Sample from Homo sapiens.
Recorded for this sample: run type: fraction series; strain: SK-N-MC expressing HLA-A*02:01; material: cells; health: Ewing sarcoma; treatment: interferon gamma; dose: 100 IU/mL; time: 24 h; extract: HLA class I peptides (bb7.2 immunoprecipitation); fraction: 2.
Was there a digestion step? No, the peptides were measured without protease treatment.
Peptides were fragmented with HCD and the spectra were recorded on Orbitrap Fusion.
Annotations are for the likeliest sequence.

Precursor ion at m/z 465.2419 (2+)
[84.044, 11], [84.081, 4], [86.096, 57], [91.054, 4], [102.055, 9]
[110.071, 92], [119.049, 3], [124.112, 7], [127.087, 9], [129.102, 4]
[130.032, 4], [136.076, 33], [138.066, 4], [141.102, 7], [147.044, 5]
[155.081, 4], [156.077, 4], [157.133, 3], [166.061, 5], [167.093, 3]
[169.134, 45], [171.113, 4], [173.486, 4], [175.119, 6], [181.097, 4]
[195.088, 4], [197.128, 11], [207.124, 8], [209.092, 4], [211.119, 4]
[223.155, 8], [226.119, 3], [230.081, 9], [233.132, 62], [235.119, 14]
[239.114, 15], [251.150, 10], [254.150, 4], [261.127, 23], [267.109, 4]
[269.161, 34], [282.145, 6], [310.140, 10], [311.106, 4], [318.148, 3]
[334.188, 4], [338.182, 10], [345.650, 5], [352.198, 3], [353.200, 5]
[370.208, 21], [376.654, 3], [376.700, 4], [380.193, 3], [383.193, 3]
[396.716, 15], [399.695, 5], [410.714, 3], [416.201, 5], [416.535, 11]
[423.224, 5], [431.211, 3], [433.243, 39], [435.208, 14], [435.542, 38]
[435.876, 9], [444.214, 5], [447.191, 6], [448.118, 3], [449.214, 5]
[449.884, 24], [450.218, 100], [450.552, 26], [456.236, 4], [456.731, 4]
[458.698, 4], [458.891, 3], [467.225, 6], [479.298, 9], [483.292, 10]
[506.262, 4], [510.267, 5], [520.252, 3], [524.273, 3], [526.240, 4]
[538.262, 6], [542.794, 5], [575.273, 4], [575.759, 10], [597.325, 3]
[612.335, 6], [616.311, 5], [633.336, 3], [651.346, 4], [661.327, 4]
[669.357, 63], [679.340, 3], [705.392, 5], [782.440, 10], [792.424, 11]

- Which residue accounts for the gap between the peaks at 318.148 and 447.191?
  Taking the difference yields 129.043, in agreement with glutamate (E), residue mass 129.043.

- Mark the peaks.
  y2+ +HL: 269.161
y3+ +T: 370.208
y4+ +I: 483.292
y5+ +E: 612.335
y6+ +G: 669.357
y7+ +L: 782.440
b2+ +M[Oxidation]L: 261.127
b3+ +G: 318.148
b4+ +E: 447.191
b6+ +IT: 661.327
b7++ +H: 399.695
y2-H2O+: 251.150
y3-H2O+: 352.198
y6-H2O+: 651.346
b2-CH4SO+: 197.128
b3-CH4SO+: 254.150
b4-CH4SO+: 383.193
b6-CH4SO+: 597.325
a2+: 233.132
prec-CH4SO++: 433.243
prec-H2O++: 456.236
prec-NH3++: 456.731
imm. E-H2O: 84.044
imm. L/I: 86.096
imm. E: 102.055
imm. H: 110.071

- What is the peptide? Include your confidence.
  M[Oxidation]LGEITHL
Assignment confidence: 0.99

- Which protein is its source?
  Protein MTSS 1 (MTSS1, O43312), residues 212 to 219; it is shared, with other genes numbering 1.